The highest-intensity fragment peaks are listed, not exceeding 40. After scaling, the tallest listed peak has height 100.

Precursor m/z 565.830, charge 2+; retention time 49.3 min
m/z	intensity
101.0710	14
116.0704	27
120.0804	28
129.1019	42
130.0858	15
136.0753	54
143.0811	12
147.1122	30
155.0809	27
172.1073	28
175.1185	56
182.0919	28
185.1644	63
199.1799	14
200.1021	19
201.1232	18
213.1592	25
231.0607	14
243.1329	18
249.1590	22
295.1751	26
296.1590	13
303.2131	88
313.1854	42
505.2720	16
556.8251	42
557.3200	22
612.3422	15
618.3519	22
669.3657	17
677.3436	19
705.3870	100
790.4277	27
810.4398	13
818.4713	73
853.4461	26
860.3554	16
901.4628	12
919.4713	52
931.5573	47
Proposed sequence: QALISLSDKR
Posterior probability: 0.99
Alternative assignments: none close
Modified residues: none; Molecular formula: C48H87N15O16; Intensity explained: 54%; Precursor neutral mass: 1129.645 Da
Peaks accounted for:
m/z 101.0710: a1
m/z 172.1073: a2
m/z 175.1185: y1
m/z 182.0919: b2-H2O
m/z 200.1021: b2
m/z 201.1232: internal-IS
m/z 295.1751: b3-H2O
m/z 296.1590: b3-NH3
m/z 303.2131: y2
m/z 313.1854: b3
m/z 505.2720: y4
m/z 556.8251: parent-H2O++
m/z 557.3200: parent-NH3++
m/z 618.3519: y5
m/z 705.3870: y6
m/z 810.4398: b8-H2O
m/z 818.4713: y7
m/z 931.5573: y8

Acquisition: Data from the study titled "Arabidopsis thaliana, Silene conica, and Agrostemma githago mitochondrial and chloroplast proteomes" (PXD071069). Sample conditions: organism: Arabidopsis thaliana; strain: Col-0; material: purified chloroplasts from rosette leaves; time: about 9 weeks after sowing; medium: potting mix, short day (10 h light); extract: PreOmics iST lysis, S-trap tryptic digest. Proteins were digested with trypsin. Fragment spectra were generated by HCD and measured on Q Exactive HF.